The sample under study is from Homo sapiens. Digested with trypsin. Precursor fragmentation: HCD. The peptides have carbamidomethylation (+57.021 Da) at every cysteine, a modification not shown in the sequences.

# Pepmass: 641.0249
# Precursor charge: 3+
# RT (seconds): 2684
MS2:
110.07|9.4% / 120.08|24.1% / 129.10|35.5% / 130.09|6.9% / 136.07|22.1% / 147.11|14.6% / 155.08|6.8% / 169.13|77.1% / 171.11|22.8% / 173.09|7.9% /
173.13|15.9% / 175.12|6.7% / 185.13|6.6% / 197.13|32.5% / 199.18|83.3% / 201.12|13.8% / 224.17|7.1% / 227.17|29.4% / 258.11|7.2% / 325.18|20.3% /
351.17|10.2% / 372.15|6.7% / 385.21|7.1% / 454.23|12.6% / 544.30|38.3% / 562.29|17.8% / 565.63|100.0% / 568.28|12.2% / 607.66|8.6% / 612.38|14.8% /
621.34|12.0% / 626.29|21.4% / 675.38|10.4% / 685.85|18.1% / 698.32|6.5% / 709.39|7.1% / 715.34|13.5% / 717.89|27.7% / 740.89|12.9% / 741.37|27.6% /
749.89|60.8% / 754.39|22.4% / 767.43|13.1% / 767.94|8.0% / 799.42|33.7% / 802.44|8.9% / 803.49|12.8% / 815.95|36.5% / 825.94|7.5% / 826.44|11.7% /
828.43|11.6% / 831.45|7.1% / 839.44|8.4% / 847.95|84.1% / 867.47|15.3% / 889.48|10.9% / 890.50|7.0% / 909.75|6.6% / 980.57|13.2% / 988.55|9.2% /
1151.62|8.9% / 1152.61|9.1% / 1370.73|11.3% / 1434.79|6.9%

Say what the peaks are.
147.11  y(1)
351.17  y(3)
626.29  y(5)
754.39  y(6)
867.47  y(7)
685.85  y(11)(2+)
749.89  y(12)(2+)
799.42  y(13)(2+)
847.95  y(14)(2+)
565.63  y(14)(3+)
227.17  b(2)
129.10  y(1)-H2O
130.09  y(1)-NH3
562.29  y(5)-CH4SO
717.89  y(12)-CH4SO(2+)
741.37  y(12)-NH3(2+)
815.95  y(14)-CH4SO(2+)
839.44  y(14)-NH3(2+)
199.18  a(2)
169.13  internal-PV-CO
197.13  internal-PV
258.11  internal-QE
325.18  internal-PVQ
372.15  internal-QEN
454.23  internal-PVQE
120.08  imm. F

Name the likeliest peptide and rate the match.
LLPVQENFLLKFQGM(ox)K
P(correct): 0.99